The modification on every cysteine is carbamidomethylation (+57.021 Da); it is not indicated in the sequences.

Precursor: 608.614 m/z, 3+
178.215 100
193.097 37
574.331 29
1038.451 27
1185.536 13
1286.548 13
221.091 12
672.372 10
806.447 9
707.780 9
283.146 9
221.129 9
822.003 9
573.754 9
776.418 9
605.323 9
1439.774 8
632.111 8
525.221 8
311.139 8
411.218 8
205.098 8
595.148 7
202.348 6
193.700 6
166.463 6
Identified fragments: a2 at 193.097, b2 at 221.091, y8 at 1038.451, y9 at 1185.536, y10 at 1286.548
Proposed peptide: GYGFITFSDSECAK(+114.04)K (85%) or GYGFITFSDSECAKK(+114.04) (5%)
Too few site-determining ions to place the modification firmly.
Modifications: a diglycine remnant of ubiquitin on K14 | Monoisotopic mass: 1822.8196 Da | Intensity explained: 26% | Measured neutral mass: 1822.820 Da

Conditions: Species: Homo sapiens. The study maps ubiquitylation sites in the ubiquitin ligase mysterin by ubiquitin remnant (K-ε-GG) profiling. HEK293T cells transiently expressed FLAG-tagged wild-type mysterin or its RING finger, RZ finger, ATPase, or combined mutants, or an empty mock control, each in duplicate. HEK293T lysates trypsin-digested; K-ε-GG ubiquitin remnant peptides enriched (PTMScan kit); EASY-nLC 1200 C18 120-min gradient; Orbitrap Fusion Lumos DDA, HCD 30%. Recorded for this sample: strain: HEK293T; material: cells; genotype: mysterin RING finger mutant (H4014N) overexpression; extract: K-ε-GG ubiquitin remnant peptide enrichment. Protease: trypsin. The fragmentation method was HCD, and the measurements were made on Orbitrap Fusion Lumos.